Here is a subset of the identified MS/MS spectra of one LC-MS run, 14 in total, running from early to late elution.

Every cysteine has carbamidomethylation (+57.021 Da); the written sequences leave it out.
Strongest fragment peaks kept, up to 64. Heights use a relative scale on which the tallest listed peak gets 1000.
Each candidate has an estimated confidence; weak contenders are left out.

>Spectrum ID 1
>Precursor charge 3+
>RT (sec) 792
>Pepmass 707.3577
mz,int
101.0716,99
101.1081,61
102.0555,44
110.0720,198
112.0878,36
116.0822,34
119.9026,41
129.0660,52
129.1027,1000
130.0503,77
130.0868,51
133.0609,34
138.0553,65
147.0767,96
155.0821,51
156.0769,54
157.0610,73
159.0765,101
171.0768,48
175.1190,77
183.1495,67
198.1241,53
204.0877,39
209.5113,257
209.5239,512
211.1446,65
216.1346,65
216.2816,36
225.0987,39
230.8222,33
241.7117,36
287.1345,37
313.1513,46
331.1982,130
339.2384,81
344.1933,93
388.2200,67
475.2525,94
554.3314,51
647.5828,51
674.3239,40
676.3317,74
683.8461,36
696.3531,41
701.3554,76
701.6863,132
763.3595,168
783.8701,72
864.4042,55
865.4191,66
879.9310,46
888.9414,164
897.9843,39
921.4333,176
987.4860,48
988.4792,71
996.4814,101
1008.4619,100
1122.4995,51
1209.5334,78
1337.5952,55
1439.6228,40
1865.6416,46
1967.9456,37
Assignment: KSGAPIKTGASNSGTSSNSGPSK, probability 99%
Monoisotopic mass: 2119.0505 Da
Marked peaks: 331.1982 (y3); 388.2200 (y4); 475.2525 (y5); 676.3317 (y7); 763.3595 (y8); 864.4042 (y9); 921.4333 (y10); 1008.4619 (y11); 1122.4995 (y12); 1209.5334 (y13); 1337.5952 (y15); 783.8701 (y17^2); 888.9414 (y19^2); 996.4814 (y22^2); 216.1346 (b2); 344.1933 (b4); 554.3314 (b6); 987.4860 (b22^2); 129.1027 (y1-H2O); 130.0868 (y1-NH3); 879.9310 (y19-H2O^2); 198.1241 (b2-H2O); 101.1081 (a1); 701.3554 (prec-H2O^3); 701.6863 (prec-NH3^3); 313.1513 (internal SGAP); 339.2384 (internal PIK)

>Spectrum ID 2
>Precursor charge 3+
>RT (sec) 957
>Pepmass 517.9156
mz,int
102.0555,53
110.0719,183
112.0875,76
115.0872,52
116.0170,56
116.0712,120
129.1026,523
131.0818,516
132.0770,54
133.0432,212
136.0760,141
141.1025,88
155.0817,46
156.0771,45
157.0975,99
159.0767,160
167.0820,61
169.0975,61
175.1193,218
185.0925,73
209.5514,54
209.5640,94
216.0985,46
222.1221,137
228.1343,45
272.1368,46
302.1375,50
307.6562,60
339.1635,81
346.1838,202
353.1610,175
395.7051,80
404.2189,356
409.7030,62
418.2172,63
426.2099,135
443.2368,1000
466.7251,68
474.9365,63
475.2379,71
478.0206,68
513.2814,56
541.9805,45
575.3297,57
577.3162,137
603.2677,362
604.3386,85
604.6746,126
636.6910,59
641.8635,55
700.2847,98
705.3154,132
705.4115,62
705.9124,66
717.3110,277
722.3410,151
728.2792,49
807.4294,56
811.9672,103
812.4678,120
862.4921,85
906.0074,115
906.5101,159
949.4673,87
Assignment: KRYCNLNCPGNR, probability 99%
Monoisotopic mass: 1550.7194 Da
Marked peaks: 175.1193 (y1); 346.1838 (y3); 443.2368 (y4); 222.1221 (y4^2); 603.2677 (y5); 302.1375 (y5^2); 717.3110 (y6); 722.3410 (b5); 418.2172 (b6^2); 949.4673 (b7); 475.2379 (b7^2); 272.1368 (y2-NH3); 426.2099 (y4-NH3); 700.2847 (y6-NH3); 705.3154 (b5-NH3); 353.1610 (b5-NH3^2); 409.7030 (b6-NH3^2); 466.7251 (b7-NH3^2); 155.0817 (internal PG); 228.1343 (internal NL); 112.0875 (imm. R-NH3); 133.0432 (imm. C(cam)); 136.0760 (imm. Y)

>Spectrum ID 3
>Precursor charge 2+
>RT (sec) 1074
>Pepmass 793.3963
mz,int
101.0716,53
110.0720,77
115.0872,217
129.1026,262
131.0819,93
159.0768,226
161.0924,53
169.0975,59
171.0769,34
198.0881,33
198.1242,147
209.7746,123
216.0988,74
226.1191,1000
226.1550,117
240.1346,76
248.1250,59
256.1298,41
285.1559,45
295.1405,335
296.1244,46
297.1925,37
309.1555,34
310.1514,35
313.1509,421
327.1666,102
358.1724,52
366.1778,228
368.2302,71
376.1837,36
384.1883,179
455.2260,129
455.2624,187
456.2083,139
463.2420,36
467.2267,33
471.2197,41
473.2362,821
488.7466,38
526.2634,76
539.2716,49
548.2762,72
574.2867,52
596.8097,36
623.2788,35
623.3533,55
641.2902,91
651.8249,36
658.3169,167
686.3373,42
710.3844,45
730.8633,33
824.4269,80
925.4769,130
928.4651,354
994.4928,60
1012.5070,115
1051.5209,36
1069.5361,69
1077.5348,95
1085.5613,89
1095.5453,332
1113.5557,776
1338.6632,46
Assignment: KPAASPASNTSTPQSAA, probability 99%
Monoisotopic mass: 1584.7744 Da
Marked peaks: 161.0924 (y2); 248.1250 (y3); 376.1837 (y4); 473.2362 (y5); 574.2867 (y6); 226.1550 (b2); 297.1925 (b3); 368.2302 (b4); 455.2624 (b5); 623.3533 (b7); 710.3844 (b8); 824.4269 (b9); 925.4769 (b10); 463.2420 (b10^2); 1012.5070 (b11); 1113.5557 (b12); 1338.6632 (b14); 358.1724 (y4-H2O); 455.2260 (y5-H2O); 456.2083 (y5-NH3); 994.4928 (b11-H2O); 1095.5453 (b12-H2O); 548.2762 (b12-H2O^2); 1085.5613 (a12); 131.0819 (internal AS-CO); 159.0768 (internal AS); 169.0975 (internal PA); 198.0881 (internal NT-H2O); 198.1242 (internal PQ-CO); 216.0988 (internal NT); 226.1191 (internal PQ); 240.1346 (internal PAA); 256.1298 (internal ASP); 295.1405 (internal PQS-H2O); 309.1555 (internal TPQ-H2O); 313.1509 (internal PQS); 327.1666 (internal TPQ); 384.1883 (internal PQSA); 471.2197 (internal PASNT); 101.0716 (imm. Q)

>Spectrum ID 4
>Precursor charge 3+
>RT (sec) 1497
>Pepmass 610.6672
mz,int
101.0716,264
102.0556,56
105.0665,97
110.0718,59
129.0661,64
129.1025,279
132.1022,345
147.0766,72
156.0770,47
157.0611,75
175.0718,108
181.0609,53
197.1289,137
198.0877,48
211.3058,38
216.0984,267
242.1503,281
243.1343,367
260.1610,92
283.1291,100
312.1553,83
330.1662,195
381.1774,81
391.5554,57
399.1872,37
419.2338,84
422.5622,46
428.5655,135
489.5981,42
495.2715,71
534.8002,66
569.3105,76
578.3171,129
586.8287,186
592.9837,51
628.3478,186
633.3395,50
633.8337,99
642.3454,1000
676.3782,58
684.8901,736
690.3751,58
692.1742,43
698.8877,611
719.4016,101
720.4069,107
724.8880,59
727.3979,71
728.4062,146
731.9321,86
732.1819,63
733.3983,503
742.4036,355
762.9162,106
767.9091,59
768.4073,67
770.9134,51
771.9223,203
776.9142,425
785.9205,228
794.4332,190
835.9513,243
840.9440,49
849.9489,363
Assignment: KRAALERENSQLSSQL, probability 90%
Monoisotopic mass: 1828.9755 Da
Marked peaks: 132.1022 (y1); 260.1610 (y2); 534.8002 (b9^2); 578.3171 (b10^2); 642.3454 (b11^2); 698.8877 (b12^2); 742.4036 (b13^2); 785.9205 (b14^2); 849.9489 (b15^2); 242.1503 (y2-H2O); 243.1343 (y2-NH3); 330.1662 (y3-NH3); 569.3105 (b10-H2O^2); 633.3395 (b11-H2O^2); 633.8337 (b11-NH3^2); 690.3751 (b12-NH3^2); 733.3983 (b13-H2O^2); 776.9142 (b14-H2O^2); 840.9440 (b15-H2O^2); 147.0766 (internal SS-CO); 157.0611 (internal SS-H2O); 175.0718 (internal SS); 198.0877 (internal SQ-H2O); 216.0984 (internal SQ); 101.0716 (imm. Q); 102.0556 (imm. E)

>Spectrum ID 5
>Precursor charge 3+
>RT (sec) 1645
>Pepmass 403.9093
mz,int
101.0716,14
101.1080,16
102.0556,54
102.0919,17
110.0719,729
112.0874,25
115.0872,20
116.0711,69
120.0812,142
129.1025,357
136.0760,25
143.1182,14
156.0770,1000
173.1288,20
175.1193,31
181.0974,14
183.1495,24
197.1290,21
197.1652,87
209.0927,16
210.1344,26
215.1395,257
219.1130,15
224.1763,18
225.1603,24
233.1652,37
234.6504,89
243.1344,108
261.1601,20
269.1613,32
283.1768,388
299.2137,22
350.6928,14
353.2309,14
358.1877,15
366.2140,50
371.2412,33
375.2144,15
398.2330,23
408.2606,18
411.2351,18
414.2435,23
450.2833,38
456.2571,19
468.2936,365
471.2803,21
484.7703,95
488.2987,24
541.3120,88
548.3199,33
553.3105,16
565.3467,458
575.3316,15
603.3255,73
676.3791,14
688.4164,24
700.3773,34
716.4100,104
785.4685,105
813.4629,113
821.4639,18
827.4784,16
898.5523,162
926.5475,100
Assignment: KLFARVEPLH, probability 99%
Monoisotopic mass: 1208.7030 Da
Marked peaks: 156.0770 (y1); 269.1613 (y2); 366.2140 (y3); 821.4639 (y7); 411.2351 (y7^2); 484.7703 (y8^2); 541.3120 (y9^2); 471.2803 (b8^2); 224.1763 (b2-H2O); 225.1603 (b2-NH3); 371.2412 (b3-H2O); 827.4784 (b7-NH3); 414.2435 (b7-NH3^2); 101.1080 (a1); 398.2330 (prec-NH3^3); 375.2144 (internal FAR); 456.2571 (internal ARVE); 488.2987 (internal LFAR); 102.0556 (imm. E); 110.0719 (imm. H); 112.0874 (imm. R-NH3); 120.0812 (imm. F)

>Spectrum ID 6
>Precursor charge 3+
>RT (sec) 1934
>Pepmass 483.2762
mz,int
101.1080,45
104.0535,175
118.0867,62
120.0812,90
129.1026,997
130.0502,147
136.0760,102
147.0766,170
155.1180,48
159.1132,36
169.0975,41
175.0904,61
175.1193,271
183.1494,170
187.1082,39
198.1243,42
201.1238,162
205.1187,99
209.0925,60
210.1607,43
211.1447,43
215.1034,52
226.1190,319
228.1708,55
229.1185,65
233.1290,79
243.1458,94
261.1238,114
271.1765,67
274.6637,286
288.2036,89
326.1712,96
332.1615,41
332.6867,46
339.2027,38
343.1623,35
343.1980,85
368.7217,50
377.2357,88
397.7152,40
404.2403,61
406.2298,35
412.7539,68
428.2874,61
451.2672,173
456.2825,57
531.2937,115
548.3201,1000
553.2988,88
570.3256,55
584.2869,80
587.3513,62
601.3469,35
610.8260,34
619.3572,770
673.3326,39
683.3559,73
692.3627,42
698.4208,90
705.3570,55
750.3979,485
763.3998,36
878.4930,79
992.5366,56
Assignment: KVDINKMAPYIR, probability 99%
Monoisotopic mass: 1446.8017 Da
Marked peaks: 175.1193 (y1); 288.2036 (y2); 451.2672 (y3); 548.3201 (y4); 274.6637 (y4^2); 619.3572 (y5); 750.3979 (y6); 878.4930 (y7); 992.5366 (y8); 610.8260 (y10^2); 228.1708 (b2); 343.1980 (b3); 456.2825 (b4); 570.3256 (b5); 698.4208 (b6); 271.1765 (y2-NH3); 531.2937 (y4-NH3); 210.1607 (b2-H2O); 211.1447 (b2-NH3); 326.1712 (b3-NH3); 553.2988 (b5-NH3); 406.2298 (b7-H2O^2); 101.1080 (a1); 428.2874 (a4); 169.0975 (internal AP); 187.1082 (internal VD-CO); 201.1238 (internal DI-CO); 215.1034 (internal VD); 229.1185 (internal DI); 233.1290 (internal PY-CO); 243.1458 (internal NK); 261.1238 (internal PY); 332.1615 (internal APY); 343.1623 (internal DIN); 104.0535 (imm. M); 136.0760 (imm. Y)

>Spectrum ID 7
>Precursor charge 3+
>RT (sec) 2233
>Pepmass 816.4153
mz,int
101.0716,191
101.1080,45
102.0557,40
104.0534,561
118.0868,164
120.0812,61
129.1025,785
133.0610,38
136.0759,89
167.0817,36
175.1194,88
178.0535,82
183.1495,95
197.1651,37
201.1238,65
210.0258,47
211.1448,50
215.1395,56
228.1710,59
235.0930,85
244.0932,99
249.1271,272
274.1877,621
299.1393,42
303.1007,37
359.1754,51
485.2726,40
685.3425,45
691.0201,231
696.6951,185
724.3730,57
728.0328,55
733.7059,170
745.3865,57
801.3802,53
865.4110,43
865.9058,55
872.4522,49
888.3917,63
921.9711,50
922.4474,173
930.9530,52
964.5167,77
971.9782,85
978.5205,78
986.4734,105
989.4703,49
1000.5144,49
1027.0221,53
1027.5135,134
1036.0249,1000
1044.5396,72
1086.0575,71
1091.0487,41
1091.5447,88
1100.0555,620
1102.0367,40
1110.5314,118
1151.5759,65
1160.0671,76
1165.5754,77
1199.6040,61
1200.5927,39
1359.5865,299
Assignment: KVLESRQNEDEARLSSLDQMV, probability 90%
Monoisotopic mass: 2446.2122 Da
Marked peaks: 118.0868 (y1); 249.1271 (y2); 989.4703 (y17^2); 1110.5314 (y19^2); 1160.0671 (y20^2); 228.1710 (b2); 1199.6040 (b10); 921.9711 (b16^2); 978.5205 (b17^2); 1036.0249 (b18^2); 1100.0555 (b19^2); 1165.5754 (b20^2); 359.1754 (y3-H2O); 211.1448 (b2-NH3); 1027.0221 (b18-H2O^2); 1027.5135 (b18-NH3^2); 1091.0487 (b19-H2O^2); 1091.5447 (b19-NH3^2); 101.1080 (a1); 201.1238 (internal LS); 244.0932 (internal NE); 101.0716 (imm. Q); 102.0557 (imm. E); 104.0534 (imm. M)

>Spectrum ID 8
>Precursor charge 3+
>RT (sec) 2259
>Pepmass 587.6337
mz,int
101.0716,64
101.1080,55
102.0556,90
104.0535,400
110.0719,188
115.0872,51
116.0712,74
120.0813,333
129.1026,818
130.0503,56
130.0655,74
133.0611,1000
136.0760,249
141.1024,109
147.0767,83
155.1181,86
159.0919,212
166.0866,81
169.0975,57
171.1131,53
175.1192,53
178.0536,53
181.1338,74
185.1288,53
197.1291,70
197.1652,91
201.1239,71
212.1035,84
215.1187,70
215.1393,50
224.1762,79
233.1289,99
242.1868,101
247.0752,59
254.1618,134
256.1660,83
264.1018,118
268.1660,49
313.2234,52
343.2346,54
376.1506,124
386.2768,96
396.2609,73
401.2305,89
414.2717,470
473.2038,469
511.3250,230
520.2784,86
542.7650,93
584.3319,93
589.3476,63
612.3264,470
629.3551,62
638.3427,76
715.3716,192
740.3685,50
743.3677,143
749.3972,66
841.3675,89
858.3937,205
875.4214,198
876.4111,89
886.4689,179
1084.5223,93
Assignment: KLTAPPYDPRFPNMN, probability 99%
Monoisotopic mass: 1759.8716 Da
Marked peaks: 133.0611 (y1); 264.1018 (y2); 875.4214 (y7); 242.1868 (b2); 343.2346 (b3); 414.2717 (b4); 511.3250 (b5); 256.1660 (b5^2); 886.4689 (b8); 749.3972 (b13^2); 247.0752 (y2-NH3); 858.3937 (y7-NH3); 224.1762 (b2-H2O); 396.2609 (b4-H2O); 101.1080 (a1); 386.2768 (a4); 141.1024 (internal AP-CO); 169.0975 (internal AP); 197.1291 (internal LT-H2O); 212.1035 (internal PN); 215.1393 (internal LT); 254.1618 (internal PR); 376.1506 (internal PYD); 401.2305 (internal PRF); 473.2038 (internal PPYD); 612.3264 (internal PRFPN); 743.3677 (internal PRFPNM); 104.0535 (imm. M); 120.0813 (imm. F); 136.0760 (imm. Y)

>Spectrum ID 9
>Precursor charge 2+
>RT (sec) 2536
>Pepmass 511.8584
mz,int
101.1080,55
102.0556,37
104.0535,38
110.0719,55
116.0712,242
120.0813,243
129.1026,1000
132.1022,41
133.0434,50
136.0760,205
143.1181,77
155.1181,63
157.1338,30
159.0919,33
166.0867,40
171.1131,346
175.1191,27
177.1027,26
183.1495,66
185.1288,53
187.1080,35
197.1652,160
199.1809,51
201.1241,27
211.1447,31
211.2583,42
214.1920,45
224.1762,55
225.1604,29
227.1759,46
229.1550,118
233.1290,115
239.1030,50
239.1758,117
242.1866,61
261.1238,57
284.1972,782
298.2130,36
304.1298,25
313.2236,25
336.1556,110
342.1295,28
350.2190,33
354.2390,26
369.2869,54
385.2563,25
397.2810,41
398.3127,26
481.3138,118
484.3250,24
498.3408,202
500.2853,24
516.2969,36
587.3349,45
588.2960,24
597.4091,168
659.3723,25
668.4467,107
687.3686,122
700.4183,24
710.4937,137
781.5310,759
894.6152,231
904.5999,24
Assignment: KIAIVPLRL, probability 99%
Monoisotopic mass: 1021.7012 Da
Marked peaks: 132.1022 (y1); 498.3408 (y4); 597.4091 (y5); 710.4937 (y6); 781.5310 (y7); 894.6152 (y8); 242.1866 (b2); 313.2236 (b3); 481.3138 (y4-NH3); 224.1762 (b2-H2O); 225.1604 (b2-NH3); 101.1080 (a1); 214.1920 (a2); 284.1972 (internal AIV); 298.2130 (internal IAI); 397.2810 (internal IAIV)

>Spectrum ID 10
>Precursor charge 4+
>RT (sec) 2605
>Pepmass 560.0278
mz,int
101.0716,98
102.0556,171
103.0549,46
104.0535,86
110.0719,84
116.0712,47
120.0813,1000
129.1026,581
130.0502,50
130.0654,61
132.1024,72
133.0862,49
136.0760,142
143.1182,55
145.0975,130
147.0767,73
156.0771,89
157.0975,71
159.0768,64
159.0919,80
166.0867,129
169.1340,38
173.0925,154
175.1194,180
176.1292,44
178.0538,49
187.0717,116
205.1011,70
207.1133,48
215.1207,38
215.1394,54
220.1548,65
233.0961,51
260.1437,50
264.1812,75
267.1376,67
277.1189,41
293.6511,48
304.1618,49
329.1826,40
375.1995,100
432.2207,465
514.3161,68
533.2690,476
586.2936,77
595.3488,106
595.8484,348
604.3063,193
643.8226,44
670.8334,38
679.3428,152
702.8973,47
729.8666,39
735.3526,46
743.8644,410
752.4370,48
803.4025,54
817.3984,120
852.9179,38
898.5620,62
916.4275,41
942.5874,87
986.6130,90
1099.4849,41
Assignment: KMKGDYLRYMAEFATGAER, probability 99%
Monoisotopic mass: 2236.0769 Da
Marked peaks: 175.1194 (y1); 304.1618 (y2); 375.1995 (y3); 432.2207 (y4); 533.2690 (y5); 267.1376 (y5^2); 604.3063 (y6); 260.1437 (b2); 643.8226 (b10^2); 679.3428 (b11^2); 743.8644 (b12^2); 817.3984 (b13^2); 852.9179 (b14^2); 586.2936 (y6-H2O); 293.6511 (y6-H2O^2); 916.4275 (y16-H2O^2); 670.8334 (b11-NH3^2); 735.3526 (b12-NH3^2); 145.0975 (internal AT-CO); 159.0768 (internal TG); 173.0925 (internal AT); 277.1189 (internal EF); 102.0556 (imm. E); 104.0535 (imm. M); 120.0813 (imm. F); 136.0760 (imm. Y)

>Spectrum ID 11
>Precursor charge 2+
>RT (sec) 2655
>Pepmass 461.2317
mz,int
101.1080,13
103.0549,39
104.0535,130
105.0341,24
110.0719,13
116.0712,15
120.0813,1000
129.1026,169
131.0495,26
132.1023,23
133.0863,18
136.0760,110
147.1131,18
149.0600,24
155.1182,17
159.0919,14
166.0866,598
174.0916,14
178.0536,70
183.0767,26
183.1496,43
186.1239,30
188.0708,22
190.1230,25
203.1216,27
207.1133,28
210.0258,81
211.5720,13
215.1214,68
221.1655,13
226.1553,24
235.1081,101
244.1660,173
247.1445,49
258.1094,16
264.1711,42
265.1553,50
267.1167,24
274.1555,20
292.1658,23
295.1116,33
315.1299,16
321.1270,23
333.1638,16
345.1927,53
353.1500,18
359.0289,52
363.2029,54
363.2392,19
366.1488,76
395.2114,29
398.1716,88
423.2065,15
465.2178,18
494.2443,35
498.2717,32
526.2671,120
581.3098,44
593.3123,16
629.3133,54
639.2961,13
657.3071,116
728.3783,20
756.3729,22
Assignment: KYAYMVF, probability 99%
Monoisotopic mass: 920.4466 Da
Marked peaks: 166.0866 (y1); 265.1553 (y2); 292.1658 (b2); 363.2029 (b3); 526.2671 (b4); 657.3071 (b5); 756.3729 (b6); 247.1445 (y2-H2O); 274.1555 (b2-H2O); 345.1927 (b3-H2O); 639.2961 (b5-H2O); 101.1080 (a1); 264.1711 (a2); 498.2717 (a4); 629.3133 (a5); 728.3783 (a6); 207.1133 (internal YA-CO); 235.1081 (internal YA); 267.1167 (internal YM-CO); 295.1116 (internal YM); 366.1488 (internal AYM); 398.1716 (internal YAY); 465.2178 (internal AYMV); 104.0535 (imm. M); 120.0813 (imm. F); 136.0760 (imm. Y)

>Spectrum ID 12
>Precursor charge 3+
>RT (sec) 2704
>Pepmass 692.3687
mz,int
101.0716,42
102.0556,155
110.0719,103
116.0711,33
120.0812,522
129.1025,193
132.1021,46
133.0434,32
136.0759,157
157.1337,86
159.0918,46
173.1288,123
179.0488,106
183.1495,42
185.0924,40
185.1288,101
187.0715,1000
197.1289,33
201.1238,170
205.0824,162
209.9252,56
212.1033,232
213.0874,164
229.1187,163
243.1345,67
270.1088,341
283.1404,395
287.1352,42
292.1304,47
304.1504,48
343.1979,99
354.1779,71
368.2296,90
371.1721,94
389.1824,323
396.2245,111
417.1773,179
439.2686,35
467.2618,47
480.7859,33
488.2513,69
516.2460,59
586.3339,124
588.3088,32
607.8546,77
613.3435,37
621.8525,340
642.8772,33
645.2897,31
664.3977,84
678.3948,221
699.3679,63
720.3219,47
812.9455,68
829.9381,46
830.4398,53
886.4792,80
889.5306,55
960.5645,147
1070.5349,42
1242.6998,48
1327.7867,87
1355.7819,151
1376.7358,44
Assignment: KQRYSILAPNAIPDGFVEG, probability 90%
Monoisotopic mass: 2074.0847 Da
Marked peaks: 205.0824 (y2); 304.1504 (y3); 720.3219 (y7); 889.5306 (b7); 960.5645 (b8); 480.7859 (b8^2); 586.3339 (b10^2); 1242.6998 (b11); 621.8525 (b11^2); 1355.7819 (b12); 678.3948 (b12^2); 812.9455 (b15^2); 886.4792 (b16^2); 187.0715 (y2-H2O); 613.3435 (b11-NH3^2); 1327.7867 (a12); 157.1337 (internal LA-CO); 173.1288 (internal SI-CO); 185.0924 (internal PD-CO); 185.1288 (internal LA); 201.1238 (internal SI); 212.1033 (internal PN); 213.0874 (internal PD); 229.1187 (internal VE); 270.1088 (internal PDG); 283.1404 (internal APN); 354.1779 (internal APNA); 396.2245 (internal LAPN); 417.1773 (internal PDGF); 516.2460 (internal PDGFV); 645.2897 (internal PDGFVE); 101.0716 (imm. Q); 102.0556 (imm. E); 120.0812 (imm. F); 136.0759 (imm. Y)

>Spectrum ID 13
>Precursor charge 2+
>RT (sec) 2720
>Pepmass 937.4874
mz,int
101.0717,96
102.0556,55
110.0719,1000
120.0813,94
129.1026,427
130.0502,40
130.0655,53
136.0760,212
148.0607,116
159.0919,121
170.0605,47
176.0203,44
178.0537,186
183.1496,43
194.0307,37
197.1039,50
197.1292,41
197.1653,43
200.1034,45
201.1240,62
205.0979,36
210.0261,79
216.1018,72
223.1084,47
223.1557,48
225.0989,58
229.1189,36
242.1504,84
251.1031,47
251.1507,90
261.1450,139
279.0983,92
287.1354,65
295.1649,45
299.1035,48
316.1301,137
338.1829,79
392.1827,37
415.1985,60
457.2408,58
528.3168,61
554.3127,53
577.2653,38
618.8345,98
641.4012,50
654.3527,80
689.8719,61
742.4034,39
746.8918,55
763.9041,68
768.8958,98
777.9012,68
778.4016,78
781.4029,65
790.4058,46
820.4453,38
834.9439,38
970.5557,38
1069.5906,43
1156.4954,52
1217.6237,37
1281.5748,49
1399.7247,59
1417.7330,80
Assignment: KSQALLTEVHEAANSYL, probability 99%
Monoisotopic mass: 1872.9581 Da
Marked peaks: 295.1649 (y2); 528.3168 (b5); 641.4012 (b6); 970.5557 (b9); 554.3127 (b10^2); 618.8345 (b11^2); 654.3527 (b12^2); 689.8719 (b13^2); 746.8918 (b14^2); 790.4058 (b15^2); 781.4029 (b15-H2O^2); 287.1354 (internal SQA); 101.0717 (imm. Q); 102.0556 (imm. E); 110.0719 (imm. H); 136.0760 (imm. Y)

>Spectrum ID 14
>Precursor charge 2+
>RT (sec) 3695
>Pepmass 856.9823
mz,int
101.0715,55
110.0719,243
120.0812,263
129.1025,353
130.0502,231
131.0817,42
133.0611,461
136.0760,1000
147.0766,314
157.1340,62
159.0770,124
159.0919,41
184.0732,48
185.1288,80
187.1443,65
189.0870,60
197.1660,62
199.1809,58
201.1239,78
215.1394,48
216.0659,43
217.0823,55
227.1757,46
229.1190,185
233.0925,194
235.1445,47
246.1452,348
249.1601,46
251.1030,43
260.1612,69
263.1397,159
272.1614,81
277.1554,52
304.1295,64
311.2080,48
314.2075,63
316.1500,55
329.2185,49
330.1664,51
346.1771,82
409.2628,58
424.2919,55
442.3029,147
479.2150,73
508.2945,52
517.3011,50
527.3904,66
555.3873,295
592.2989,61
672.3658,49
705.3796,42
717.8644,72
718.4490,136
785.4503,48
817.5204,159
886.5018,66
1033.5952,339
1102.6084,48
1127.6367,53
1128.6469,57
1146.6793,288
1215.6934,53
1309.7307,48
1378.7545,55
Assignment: KSIIIYVTDLYSALN, probability 99%
Monoisotopic mass: 1711.9396 Da
Marked peaks: 133.0611 (y1); 246.1452 (y2); 329.2185 (b3); 442.3029 (b4); 555.3873 (b5); 718.4490 (b6); 817.5204 (b7); 409.2628 (b7^2); 1033.5952 (b9); 517.3011 (b9^2); 1146.6793 (b10); 1309.7307 (b11); 229.1190 (y2-NH3); 311.2080 (b3-H2O); 424.2919 (b4-H2O); 508.2945 (b9-H2O^2); 1378.7545 (b12-H2O); 527.3904 (a5); 131.0817 (internal SA-CO); 157.1340 (internal AL-CO); 159.0770 (internal SA); 185.1288 (internal AL); 189.0870 (internal TD-CO); 199.1809 (internal II-CO); 201.1239 (internal SI); 217.0823 (internal TD); 227.1757 (internal II); 233.0925 (internal YS-H2O); 235.1445 (internal YV-CO); 249.1601 (internal IY-CO); 251.1030 (internal YS); 263.1397 (internal YV); 272.1614 (internal SAL); 277.1554 (internal IY); 314.2075 (internal SII); 316.1500 (internal VTD); 330.1664 (internal TDL); 479.2150 (internal YVTD); 136.0760 (imm. Y)

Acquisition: The sample derives from Macrostomum lignano. The study identifies the proteins behind temporary adhesion in the flatworm Macrostomum lignano. Adhesive footprints from intact and tail-amputated worms, deglycosylated tail tissue, and lectin PNA pull-downs with blocked-lectin controls were analysed by LC-MS/MS after digestion with different proteases. The sample: strain: DV1; material: tail tissue; extract: deglycosylated. Peptides were produced with Lys-N as the protease. The measurements used Q Exactive as the mass spectrometer and HCD for fragmentation.